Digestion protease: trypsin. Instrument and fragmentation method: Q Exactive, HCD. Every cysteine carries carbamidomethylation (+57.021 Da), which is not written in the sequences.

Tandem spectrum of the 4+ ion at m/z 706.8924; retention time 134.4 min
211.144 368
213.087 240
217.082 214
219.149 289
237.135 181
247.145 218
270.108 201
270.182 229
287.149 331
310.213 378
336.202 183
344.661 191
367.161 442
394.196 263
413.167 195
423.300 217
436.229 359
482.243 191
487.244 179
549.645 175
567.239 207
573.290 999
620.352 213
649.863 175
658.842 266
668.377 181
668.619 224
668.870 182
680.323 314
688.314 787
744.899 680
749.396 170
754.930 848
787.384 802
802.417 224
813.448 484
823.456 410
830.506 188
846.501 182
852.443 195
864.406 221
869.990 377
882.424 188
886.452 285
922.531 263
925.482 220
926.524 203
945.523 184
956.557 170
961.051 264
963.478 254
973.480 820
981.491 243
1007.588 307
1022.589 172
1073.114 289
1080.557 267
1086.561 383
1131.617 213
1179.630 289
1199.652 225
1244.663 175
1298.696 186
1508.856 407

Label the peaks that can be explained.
{"y3": 436.229, "y4": 573.290, "y4^2": 287.149, "y5": 688.314, "y5^2": 344.661, "y6": 787.384, "y6^2": 394.196, "y7": 886.452, "y8": 973.480, "y8^2": 487.244, "y9": 1086.561, "y10": 1199.652, "y11^2": 649.863, "y13": 1508.856, "y13^2": 754.930, "y14^2": 823.456, "y16^2": 922.531, "y18^2": 1022.589, "y19^2": 1073.114, "b4": 367.161, "b6": 567.239, "b7": 680.323, "b9": 882.424, "b10": 981.491, "b11": 1080.557, "b12": 1179.630, "b13^2": 658.842, "b16^2": 813.448, "b17^2": 869.990, "b18^2": 926.524, "b9-H2O": 864.406, "b10-H2O": 963.478, "b19-H2O^2": 961.051, "int. PI": 211.144, "int. PD": 213.087, "int. VH": 237.135, "int. GPD": 270.108, "int. PIV": 310.213, "int. VVH": 336.202, "int. PDEA": 413.167}

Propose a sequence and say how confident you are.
{"PGPDEAITTVVVHPIVLLSVVDHFNR": "firm"}

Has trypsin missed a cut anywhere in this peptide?
It has none.

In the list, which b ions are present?
b4, b6, b7, b9, b10, b11, b12, b13, b16, b17 and b18.

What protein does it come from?
26S proteasome non-ATPase regulatory subunit 7 (NEMVEDRAFT_v1g161920, A7RRK5), residues 2 to 27.